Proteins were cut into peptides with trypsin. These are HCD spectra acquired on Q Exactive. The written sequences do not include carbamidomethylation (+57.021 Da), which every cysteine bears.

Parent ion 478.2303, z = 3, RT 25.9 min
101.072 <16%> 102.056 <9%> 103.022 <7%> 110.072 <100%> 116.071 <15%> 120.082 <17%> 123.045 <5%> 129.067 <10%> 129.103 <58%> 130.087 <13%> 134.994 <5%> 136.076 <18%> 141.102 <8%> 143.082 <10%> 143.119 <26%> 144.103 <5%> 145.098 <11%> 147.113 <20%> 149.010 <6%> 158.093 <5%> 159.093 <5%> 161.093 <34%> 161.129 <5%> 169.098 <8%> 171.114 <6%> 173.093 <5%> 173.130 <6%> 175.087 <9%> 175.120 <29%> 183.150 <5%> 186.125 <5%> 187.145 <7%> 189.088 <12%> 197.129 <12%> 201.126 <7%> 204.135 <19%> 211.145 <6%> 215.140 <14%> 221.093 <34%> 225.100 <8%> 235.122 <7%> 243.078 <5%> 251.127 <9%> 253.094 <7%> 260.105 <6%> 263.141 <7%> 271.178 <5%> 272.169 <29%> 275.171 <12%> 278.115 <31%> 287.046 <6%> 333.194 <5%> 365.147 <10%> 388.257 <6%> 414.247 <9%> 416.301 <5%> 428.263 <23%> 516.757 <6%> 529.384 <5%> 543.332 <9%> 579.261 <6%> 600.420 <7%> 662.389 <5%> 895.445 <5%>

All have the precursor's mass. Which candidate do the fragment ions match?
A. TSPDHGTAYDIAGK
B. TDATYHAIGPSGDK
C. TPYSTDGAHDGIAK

Option A.

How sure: confident, 99%
Annotation: 110.07 immonium H | 129.10 y1-H2O+ | 130.09 y1-NH3+ | 136.08 immonium Y | 147.11 y1+ | 161.09 a2+ | 186.13 y2-H2O+ | 189.09 b2+ | 204.14 y2+ | 275.17 y3+ | 388.26 y4+ | 516.76 y10++ | 895.45 y9+